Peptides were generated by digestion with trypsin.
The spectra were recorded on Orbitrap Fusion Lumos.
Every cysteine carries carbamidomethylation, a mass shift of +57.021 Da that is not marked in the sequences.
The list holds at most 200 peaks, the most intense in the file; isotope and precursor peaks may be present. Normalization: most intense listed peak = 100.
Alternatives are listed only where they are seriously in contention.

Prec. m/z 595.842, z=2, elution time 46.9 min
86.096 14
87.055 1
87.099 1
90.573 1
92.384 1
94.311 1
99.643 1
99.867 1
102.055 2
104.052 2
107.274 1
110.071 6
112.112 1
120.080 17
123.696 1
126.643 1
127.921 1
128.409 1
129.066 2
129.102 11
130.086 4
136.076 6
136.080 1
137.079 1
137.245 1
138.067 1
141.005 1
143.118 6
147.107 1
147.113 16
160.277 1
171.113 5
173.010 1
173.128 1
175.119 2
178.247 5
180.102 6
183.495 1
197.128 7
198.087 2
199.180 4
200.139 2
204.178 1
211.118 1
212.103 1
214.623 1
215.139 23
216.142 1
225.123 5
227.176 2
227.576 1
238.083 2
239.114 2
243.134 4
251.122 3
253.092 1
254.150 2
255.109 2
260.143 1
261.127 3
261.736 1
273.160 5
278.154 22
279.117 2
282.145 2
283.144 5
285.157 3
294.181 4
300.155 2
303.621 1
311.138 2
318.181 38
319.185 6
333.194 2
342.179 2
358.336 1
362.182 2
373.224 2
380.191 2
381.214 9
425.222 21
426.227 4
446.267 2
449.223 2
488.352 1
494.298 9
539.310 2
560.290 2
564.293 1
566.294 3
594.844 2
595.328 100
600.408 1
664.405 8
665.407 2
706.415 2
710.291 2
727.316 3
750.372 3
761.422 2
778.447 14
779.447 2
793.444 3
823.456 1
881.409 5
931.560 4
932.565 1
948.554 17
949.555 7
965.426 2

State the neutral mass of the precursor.
1189.669 Da; that is (m/z − 1.00728) times 2.

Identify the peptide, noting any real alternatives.
EIGLNGIISFK
Chance of being right: 0.99
Next best: none found

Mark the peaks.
[(86.096, "Imm-L/I"), (87.055, "Imm-N"), (87.099, "Imm-L/I iso1"), (102.055, "a1"), (120.080, "Imm-F"), (129.102, "y1-H2O"), (130.086, "y1-NH3"), (147.113, "y1"), (215.139, "a2"), (216.142, "a2 iso1"), (225.123, "b2-H2O"), (243.134, "b2"), (282.145, "b3-H2O"), (285.157, "internal GLN"), (294.181, "y2"), (300.155, "b3"), (342.179, "internal GLNG"), (381.214, "y3"), (446.267, "y8++"), (494.298, "y4"), (566.294, "b6-H2O"), (664.405, "y6"), (665.407, "y6 iso1"), (761.422, "y7-NH3"), (778.447, "y7"), (779.447, "y7 iso1"), (793.444, "b8-NH3"), (948.554, "y9"), (949.555, "y9 iso1")]

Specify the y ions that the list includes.
y1, y2, y3, y4, y6, y7, y8 and y9.

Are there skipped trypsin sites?
No.

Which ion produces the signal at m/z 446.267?
m/z 446.267 is due to y8++, that is, the last 8 residues (LNGIISFK), charge 2+.

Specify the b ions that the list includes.
b2 and b3.